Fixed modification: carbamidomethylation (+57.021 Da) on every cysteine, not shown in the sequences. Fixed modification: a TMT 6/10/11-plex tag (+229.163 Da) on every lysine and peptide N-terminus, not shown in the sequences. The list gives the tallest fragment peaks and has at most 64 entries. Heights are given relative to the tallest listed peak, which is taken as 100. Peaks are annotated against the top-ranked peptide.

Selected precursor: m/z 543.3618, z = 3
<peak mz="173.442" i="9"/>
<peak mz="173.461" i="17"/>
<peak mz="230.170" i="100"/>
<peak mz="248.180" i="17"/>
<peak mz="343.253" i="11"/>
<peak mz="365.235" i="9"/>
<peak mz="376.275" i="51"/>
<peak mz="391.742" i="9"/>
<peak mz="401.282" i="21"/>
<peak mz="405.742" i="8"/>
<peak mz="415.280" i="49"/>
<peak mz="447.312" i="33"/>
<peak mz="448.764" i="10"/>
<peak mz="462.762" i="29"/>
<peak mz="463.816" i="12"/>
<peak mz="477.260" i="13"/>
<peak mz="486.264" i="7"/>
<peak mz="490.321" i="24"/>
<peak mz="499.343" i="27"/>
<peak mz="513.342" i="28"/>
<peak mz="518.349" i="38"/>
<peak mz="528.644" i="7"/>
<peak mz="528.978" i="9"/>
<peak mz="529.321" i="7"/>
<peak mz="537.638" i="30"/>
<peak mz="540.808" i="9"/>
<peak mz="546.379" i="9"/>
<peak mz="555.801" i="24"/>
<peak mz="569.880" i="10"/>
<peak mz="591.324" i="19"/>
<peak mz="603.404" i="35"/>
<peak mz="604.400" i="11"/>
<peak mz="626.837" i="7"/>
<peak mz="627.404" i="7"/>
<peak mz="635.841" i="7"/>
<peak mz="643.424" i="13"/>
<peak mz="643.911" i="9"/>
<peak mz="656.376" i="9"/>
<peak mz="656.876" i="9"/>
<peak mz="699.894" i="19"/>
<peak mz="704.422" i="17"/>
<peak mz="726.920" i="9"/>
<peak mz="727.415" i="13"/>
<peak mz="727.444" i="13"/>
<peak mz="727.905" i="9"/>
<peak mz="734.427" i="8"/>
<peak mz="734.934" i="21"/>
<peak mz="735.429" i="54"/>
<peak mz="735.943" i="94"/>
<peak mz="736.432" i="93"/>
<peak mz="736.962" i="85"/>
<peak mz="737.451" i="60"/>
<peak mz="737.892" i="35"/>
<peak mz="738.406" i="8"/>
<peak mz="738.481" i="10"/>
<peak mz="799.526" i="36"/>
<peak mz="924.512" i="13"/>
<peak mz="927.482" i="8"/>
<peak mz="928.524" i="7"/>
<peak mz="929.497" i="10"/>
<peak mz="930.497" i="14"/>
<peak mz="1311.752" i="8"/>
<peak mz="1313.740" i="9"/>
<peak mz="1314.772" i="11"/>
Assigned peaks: y1 +K (376.275); y2 +N (490.321); y3 +L (603.404); y5 +PV (799.526); y7++ +KE (643.424); b1 +L (343.253); b3++ +KE (415.280); b4++ +P (463.816); b5++ +V (513.342); b6++ +L (569.880); whole tag (230.170)
Leading candidate: LKEPVLNK (0.99)
Molecular formula: C67[13C]12H137N14[15N]3O18
Calculated mass: 1627.0641 Da
Intensity explained: 26%
Observed mass: 1627.064 Da
Order not shown by the fragments: K2-E3

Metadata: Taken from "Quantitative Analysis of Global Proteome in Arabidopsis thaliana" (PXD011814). Organism(s): Arabidopsis thaliana. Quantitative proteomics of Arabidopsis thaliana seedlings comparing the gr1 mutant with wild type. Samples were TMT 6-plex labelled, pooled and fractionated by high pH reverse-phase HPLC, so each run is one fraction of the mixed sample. Recorded for this sample: material: seedling. For digestion, trypsin was used. Precursors were fragmented using HCD; instrument: Q Exactive.